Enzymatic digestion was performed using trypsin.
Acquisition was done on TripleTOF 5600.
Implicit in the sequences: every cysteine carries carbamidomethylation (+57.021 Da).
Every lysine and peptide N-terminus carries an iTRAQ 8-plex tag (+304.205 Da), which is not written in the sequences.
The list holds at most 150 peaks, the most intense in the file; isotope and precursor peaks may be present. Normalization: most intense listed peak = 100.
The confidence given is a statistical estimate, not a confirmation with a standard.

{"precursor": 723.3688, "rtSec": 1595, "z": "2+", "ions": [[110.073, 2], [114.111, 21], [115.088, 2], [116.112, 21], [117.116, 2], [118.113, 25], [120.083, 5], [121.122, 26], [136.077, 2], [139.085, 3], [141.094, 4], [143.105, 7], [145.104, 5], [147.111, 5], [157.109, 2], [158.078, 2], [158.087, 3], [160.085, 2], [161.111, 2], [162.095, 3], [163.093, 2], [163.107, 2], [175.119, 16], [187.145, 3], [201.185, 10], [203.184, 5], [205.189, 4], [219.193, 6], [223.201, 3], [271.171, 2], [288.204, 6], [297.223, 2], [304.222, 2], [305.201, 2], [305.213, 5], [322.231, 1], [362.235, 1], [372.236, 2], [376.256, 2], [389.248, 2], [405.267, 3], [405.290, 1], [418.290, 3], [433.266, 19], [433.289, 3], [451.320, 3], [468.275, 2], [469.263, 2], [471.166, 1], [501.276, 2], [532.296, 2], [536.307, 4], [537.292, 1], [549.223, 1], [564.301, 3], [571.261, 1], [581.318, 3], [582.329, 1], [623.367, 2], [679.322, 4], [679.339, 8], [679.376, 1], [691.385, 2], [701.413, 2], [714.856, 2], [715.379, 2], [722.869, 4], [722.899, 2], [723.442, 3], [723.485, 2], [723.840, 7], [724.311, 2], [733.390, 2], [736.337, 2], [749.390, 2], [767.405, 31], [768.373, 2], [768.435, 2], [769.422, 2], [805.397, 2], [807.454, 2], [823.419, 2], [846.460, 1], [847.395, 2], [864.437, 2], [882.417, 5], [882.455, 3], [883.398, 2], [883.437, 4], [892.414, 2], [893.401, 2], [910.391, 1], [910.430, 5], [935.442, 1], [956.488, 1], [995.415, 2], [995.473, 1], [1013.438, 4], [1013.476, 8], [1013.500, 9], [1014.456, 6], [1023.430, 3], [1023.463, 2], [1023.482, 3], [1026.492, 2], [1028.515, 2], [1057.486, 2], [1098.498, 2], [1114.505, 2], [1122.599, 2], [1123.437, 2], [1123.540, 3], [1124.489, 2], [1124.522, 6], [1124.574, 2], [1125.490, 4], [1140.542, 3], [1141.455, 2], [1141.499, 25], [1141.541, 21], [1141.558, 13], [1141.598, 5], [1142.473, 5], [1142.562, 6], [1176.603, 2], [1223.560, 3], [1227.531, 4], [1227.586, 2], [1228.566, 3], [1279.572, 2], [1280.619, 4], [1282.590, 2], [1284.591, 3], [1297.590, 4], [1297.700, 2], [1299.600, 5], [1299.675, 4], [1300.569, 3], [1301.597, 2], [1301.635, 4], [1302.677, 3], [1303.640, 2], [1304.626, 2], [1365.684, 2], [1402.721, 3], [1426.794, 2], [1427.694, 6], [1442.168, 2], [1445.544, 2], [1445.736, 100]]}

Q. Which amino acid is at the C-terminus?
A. It is arginine (R).

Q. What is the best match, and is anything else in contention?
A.
1) QMDGSSFTLR - 0.99

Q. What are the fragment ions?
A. reporter ion 114.111; reporter ion 116.112; reporter ion 117.116; reporter ion 118.113; reporter ion 121.122; y1-H2O 157.109; y1 175.119; y2-NH3 271.171; y2 288.204; cleaved tag 305.213; y3 389.248; b1 433.266; a2 536.307; b2 564.301; b3 679.339; precursor-NH3++ 714.856; y7-H2O 749.390; y7 767.405; b5-H2O 805.397; y8-H2O 864.437; y8 882.417; b6-H2O 892.414; b6-NH3 893.401; b6 910.430; y9-H2O 995.473; y9 1013.476; b7 1057.486; b8-H2O 1140.542; b8-NH3 1141.499; precursor 1445.736

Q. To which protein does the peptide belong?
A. Saccharopine dehydrogenase-like oxidoreductase (SCCPDH, A0ABI7WS54), residues 330 to 339.

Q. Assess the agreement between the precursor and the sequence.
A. With a calculated m/z of 723.3716, the error comes to -3.9 ppm.

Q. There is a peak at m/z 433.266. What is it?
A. m/z 433.266 is labelled b1, which refers to the first residue (Q), charge 1+.